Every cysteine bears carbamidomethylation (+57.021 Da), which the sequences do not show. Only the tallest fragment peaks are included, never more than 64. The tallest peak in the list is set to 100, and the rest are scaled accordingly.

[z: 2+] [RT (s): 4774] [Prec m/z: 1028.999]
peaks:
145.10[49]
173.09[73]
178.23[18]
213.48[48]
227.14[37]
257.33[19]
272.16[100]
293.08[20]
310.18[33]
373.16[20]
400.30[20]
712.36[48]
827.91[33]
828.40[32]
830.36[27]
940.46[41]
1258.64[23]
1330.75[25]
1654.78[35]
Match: TAVMPDGQFK[Acetyl]DISLSDYK
ID confidence: probable, 90%
Competing matches: none in contention
Modified residues: acetylation on K10
Elemental formula: C91H141N21O31S
Calculated mass: 2055.9823 Da
Share of listed intensity explained: 59%
Cleavages seen: 6 of 17
From protein: Peroxiredoxin-1 (PRDX1, Q06830)
Residues: 18-35
Taxon: Homo sapiens
Neutral mass: 2055.983 Da
Assignments: 272.16: b(3); 173.09: b(2); 145.10: a(2); 712.36: y(6); 940.46: y(8); 1654.78: y(14); 310.18: y(2); 827.91: y(14)++

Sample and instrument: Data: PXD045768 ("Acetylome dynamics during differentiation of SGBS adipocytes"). This sample is of Homo sapiens origin. Experimental condition: strain: SGBS; material: differentiating adipocytes (cells); treatment: adipogenic differentiation; extract: acetyl-lysine immunoaffinity enriched peptides. The proteins underwent trypsin digestion. Spectra were acquired on Q Exactive HF.